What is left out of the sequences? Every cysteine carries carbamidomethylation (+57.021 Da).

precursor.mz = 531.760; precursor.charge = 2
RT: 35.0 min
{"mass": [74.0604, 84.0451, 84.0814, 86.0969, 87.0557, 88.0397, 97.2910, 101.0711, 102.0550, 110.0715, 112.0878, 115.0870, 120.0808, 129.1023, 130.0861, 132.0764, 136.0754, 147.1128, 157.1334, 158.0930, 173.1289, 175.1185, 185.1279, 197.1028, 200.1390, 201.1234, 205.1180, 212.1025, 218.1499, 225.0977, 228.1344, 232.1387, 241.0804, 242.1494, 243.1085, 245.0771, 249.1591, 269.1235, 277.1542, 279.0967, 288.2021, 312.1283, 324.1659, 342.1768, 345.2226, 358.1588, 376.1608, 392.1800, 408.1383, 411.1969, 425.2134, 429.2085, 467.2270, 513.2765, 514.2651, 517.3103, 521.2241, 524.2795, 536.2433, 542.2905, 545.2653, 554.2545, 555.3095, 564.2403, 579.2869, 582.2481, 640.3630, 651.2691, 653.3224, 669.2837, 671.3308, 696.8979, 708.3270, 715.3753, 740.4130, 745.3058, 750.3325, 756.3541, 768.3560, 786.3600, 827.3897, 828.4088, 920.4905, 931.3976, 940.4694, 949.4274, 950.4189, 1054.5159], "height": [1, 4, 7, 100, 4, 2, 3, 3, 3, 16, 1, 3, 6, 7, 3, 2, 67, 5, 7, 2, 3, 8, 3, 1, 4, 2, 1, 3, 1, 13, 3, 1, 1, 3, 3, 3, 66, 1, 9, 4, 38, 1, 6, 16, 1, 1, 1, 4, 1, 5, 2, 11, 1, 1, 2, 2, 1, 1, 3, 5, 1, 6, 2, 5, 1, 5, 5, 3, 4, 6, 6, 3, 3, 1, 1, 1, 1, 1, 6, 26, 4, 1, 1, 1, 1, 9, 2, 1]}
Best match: LYDELSHSV, confident
Modifications: none | Molecular formula: C47H71N11O17 | Backbone bonds with an ion: 7 of 8 | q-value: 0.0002 | From protein: AMP-binding enzyme domain-containing protein (TGGT1_310080, S7USA9) | Protein's organism: Toxoplasma gondii | Precursor neutral mass: 1061.505 Da
Matched peaks:
86.0969	Imm-L/I
136.0754	Imm-Y
249.1591	a2+
786.3600	y7+
110.0715	Imm-H
342.1768	y3+
225.0977	int. SH
429.2085	y4+
277.1542	b2+
949.4274	y8+
324.1659	y3-H2O+
768.3560	y7-H2O+
671.3308	y6+
542.2905	y5+
411.1969	y4-H2O+
392.1800	b3+
279.0967	int. YD
653.3224	y6-H2O+
84.0451	Imm-E-H2O
245.0771	int. DE
102.0550	Imm-E
173.1289	int. LS-CO
425.2134	int. LSHS
88.0397	Imm-D
201.1234	int. LS
467.2270	int. ELSH
312.1283	int. SHS
205.1180	y2+
197.1028	int. SH-CO
358.1588	int. DEL
524.2795	y5-H2O+
521.2241	b4+
408.1383	int. YDE
Probably co-isolated: LAGANINIANCHLGR, charge 3, m/z 531.95; its peaks: y1+ 175.1185, b2+ 185.1279, y2+ 232.1387, b3+ 242.1494, y3+ 345.2226, y6+ 756.3541, y7+ 827.3897, y9+ 1054.5159

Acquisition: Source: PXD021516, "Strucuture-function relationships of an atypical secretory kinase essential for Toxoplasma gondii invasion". The sample under study is from Toxoplasma gondii GT1. Toxoplasma gondii tachyzoites with the rhoptry kinase RON13 knocked down were compared with parental parasites. RON4 was immunoprecipitated and analysed by mass spectrometry to study the RON complex. The study aims to show how RON13 affects phosphorylation and invasion. Enzymatic digestion was performed using trypsin. Spectrometer: Q Exactive Plus.